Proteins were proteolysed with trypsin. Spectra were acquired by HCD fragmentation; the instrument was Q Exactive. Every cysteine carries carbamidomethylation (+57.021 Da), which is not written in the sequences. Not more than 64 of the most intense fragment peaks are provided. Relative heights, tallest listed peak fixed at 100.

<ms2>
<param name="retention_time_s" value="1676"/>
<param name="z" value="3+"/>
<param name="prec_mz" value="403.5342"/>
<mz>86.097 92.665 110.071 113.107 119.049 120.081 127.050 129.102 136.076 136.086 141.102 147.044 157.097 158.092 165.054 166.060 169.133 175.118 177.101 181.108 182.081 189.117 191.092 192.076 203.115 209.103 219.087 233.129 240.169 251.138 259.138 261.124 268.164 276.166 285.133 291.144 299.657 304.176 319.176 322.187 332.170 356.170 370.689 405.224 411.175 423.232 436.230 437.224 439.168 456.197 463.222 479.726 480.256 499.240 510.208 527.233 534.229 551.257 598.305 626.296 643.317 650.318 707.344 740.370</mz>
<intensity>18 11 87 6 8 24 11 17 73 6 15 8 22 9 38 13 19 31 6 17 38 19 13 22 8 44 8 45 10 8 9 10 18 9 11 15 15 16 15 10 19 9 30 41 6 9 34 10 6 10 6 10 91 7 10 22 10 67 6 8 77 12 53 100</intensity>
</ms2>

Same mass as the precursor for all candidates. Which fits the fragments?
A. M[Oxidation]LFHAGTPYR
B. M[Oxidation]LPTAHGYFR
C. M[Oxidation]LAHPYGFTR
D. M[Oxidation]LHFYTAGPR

It's C: M[Oxidation]LAHPYGFTR. Looking at matched b and y ions, we get 2 for A, 3 for B, 8 for C and 3 for D.

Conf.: 0.99
Annotated peaks:
m/z 740.370: y6
m/z 480.256: y4
m/z 110.071: Imm-H
m/z 643.317: y5
m/z 136.076: Imm-Y
m/z 233.129: a2
m/z 209.103: int(AH)
m/z 405.224: y3-H2O
m/z 175.118: y1
m/z 370.689: y6(2+)
m/z 120.081: Imm-F
m/z 268.164: b3-CH4SO
m/z 86.097: Imm-L/I
m/z 181.108: int(AH-CO)
m/z 261.124: b2
m/z 322.187: int(LAH)
m/z 356.170: b6-H2O(2+)
m/z 276.166: y2
m/z 158.092: y1-NH3
m/z 423.232: y3
m/z 259.138: y2-NH3
m/z 626.296: y5-NH3
m/z 203.115: y3-H2O(2+)